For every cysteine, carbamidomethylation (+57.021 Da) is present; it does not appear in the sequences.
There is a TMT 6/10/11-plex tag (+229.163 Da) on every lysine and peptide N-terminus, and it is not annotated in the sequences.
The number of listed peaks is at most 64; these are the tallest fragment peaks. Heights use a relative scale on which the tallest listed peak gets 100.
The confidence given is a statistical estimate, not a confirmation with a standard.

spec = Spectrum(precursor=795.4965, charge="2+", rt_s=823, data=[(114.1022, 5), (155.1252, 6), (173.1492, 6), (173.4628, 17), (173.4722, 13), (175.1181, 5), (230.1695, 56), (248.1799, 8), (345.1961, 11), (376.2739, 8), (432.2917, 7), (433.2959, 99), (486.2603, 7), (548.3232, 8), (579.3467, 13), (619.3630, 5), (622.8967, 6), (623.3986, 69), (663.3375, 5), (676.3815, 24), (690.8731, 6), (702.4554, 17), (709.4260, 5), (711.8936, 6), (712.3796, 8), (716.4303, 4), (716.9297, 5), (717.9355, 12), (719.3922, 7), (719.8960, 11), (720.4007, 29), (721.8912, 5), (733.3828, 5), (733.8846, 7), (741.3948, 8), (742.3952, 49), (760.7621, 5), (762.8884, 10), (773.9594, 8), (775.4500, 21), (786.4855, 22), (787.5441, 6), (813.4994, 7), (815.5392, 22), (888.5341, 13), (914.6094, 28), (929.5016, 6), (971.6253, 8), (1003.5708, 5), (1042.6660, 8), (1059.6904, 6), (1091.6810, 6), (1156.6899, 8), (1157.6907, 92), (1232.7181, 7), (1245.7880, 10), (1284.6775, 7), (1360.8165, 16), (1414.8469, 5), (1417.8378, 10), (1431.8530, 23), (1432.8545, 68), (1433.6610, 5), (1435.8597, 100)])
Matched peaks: y_2 (433.2959), b_7 (1157.6907), y_8++ (623.3986), cleaved tag (230.1695), b_4 (914.6094), y_5 (676.3815), prec-H2O++ (786.4855), b_3 (815.5392), y_6 (775.4500), b_2 (702.4554), b_7++ (579.3467), y_7 (888.5341), b_1 (345.1961), y_8 (1245.7880), b_6 (1042.6660), b_5 (971.6253), y_3 (548.3232), y_1 (376.2739), a_3 (787.5441), y_4 (619.3630)
Candidate sequences:
* DKLVGADGK (prob. 0.99)
PTMs: only the fixed ones
Theoretical neutral mass: 1588.9757 Da
Matched intensity: 49%
Bond coverage: 8 of 8
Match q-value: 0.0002
Neutral mass: 1588.978 Da
Residues whose order the peaks leave open: none

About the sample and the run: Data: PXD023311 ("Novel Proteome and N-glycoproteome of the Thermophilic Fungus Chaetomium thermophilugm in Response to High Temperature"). The biological source of the sample is Thermochaetoides thermophila. Sample details: strain: CGMCC 3.17990; material: mycelium; medium: CCM medium; time: 3 days growth; temperature: 30, 50 and 55 °C mixed in one TMT set; fraction: 3. The peptides result from digestion with trypsin. Tandem mass spectra were obtained on Q Exactive Plus by means of HCD fragmentation.